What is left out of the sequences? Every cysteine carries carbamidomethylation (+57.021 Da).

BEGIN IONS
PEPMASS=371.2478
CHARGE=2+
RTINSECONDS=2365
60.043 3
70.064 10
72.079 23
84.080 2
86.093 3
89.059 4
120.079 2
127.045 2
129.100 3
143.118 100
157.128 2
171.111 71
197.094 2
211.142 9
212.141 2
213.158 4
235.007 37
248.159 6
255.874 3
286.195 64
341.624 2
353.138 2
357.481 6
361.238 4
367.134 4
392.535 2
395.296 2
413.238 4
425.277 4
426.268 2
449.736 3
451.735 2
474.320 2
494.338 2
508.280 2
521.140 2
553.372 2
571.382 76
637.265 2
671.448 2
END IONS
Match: AVPLLTK
Confidence in the match: 75%
Lower-ranked matches: none
Fragment ions: 248.159 is y(2)+ | 361.238 is y(3)+ | 474.320 is y(4)+ | 571.382 is y(5)+ | 286.195 is y(5)++ | 171.111 is b(2)+ | 494.338 is b(5)+ | 129.100 is y(1)-H2O+ | 553.372 is y(5)-H2O+ | 143.118 is a(2)+ | 211.142 is PL internal | 70.064 is Imm-P | 72.079 is Imm-V | 84.080 is Imm-K-NH3 | 86.093 is Imm-L/I

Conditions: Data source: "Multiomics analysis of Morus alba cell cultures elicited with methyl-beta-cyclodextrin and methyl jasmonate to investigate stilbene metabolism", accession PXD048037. Source species: Morus alba. Recorded for this sample: material: suspension culture cells; extract: total protein, phenol extraction, tryptic digest; time: 48 h. Proteolysis: trypsin. Fragmentation by CID; spectra measured on 6550 iFunnel Q-TOF LC/MS.